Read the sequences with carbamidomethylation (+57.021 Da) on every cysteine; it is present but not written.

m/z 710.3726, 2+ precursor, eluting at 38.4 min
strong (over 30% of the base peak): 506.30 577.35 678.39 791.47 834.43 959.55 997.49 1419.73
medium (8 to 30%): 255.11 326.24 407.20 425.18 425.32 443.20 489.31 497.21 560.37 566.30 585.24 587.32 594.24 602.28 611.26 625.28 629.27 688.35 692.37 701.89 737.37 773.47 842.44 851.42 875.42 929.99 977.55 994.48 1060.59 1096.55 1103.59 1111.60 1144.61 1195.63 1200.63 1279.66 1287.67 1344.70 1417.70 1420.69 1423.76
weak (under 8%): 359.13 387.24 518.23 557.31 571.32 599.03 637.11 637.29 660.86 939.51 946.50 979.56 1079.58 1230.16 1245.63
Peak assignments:
ion	m/z
y4	506.30
y5 +A	577.35
y6 +T	678.39
y7 +L	791.47
y8 +W	977.55
y9 +T(-h2o)	1060.59
b7	629.27
b13	1245.63
y7-H2O	773.47
y7-H2O^2	387.24
y8-H2O	959.55
y11-H2O	1200.63
y12-H2O	1287.67
y13-H2O	1344.70
b4-H2O	255.11
b6-H2O	425.18
b7-H2O	611.26
prec	1419.73
Potential peptides:
#1 GGSAST(-h2o)WLTAFALR | 0.85
Formula: C65H98N18O18
Error: -0.0 ppm
Cleavages seen: 7 of 13

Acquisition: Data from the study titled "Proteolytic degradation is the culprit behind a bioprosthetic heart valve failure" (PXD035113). This one is from Homo sapiens. Cleaved with trypsin. Instrument of acquisition: maXis.